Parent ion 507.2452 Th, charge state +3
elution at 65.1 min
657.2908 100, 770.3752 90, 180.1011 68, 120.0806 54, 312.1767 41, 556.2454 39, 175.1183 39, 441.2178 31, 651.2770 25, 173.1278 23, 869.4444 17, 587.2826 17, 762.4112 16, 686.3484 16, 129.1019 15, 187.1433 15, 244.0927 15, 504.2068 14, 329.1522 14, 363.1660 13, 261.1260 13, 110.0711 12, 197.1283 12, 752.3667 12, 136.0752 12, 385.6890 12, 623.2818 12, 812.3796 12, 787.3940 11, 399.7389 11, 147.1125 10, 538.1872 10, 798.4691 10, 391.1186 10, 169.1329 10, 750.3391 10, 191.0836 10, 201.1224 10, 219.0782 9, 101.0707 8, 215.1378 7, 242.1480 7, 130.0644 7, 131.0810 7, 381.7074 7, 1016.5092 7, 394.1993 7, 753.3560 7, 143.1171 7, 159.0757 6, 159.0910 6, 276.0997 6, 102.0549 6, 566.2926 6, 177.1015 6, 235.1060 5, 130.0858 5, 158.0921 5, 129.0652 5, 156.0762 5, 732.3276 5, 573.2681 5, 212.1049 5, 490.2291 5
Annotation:
175.1183  y1 +R
312.1767  y2 +H
441.2178  y3 +E
556.2454  y4 +D
657.2908  y5 +T
329.1522  y5++
770.3752  y6 +L
385.6890  y6++
869.4444  y7 +V
1016.5092  y8 +F
261.1260  b2 +IM[+15.9949]
504.2068  b5 +AGD
651.2770  b6 +F
750.3391  b7 +V
158.0921  y1-NH3
212.1049  y3-H2O++
752.3667  y6-H2O
753.3560  y6-NH3
197.1283  b2-CH4SO
587.2826  b6-CH4SO
686.3484  b7-CH4SO
732.3276  b7-H2O
623.2818  a6
101.0707  internal AG-CO
129.0652  internal AG
187.1433  internal LT-CO
191.0836  internal M[+15.9949]A-CO
215.1378  internal LT
219.0782  internal M[+15.9949]A
244.0927  internal AGD
276.0997  internal M[+15.9949]AG
102.0549  immonium E
110.0711  immonium H
120.0806  immonium F
Leading candidate: IM[+15.9949]AGDFVLTDEHR 99%
Molecular formula: C65H102N18O22S
Calculated mass: 1518.7137 Da
Share of listed intensity explained: 67%
Backbone bonds with an ion: 9 of 12
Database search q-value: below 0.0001
Neutral mass: 1518.714 Da

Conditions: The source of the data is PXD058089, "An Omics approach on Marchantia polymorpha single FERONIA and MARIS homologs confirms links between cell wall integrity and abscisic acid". The sample was obtained from Marchantia polymorpha. Sample conditions: run type: fraction series; material: thallus with rhizoids; pooled conditions: Tak-1, Tak-2, Mpfer-1, Mpmri-1; extract: strong cation exchange fractionation; fraction: SCX fraction 8. Digestion was done with trypsin. The peptide ions were fragmented by HCD; the mass spectrometer was Q Exactive Plus.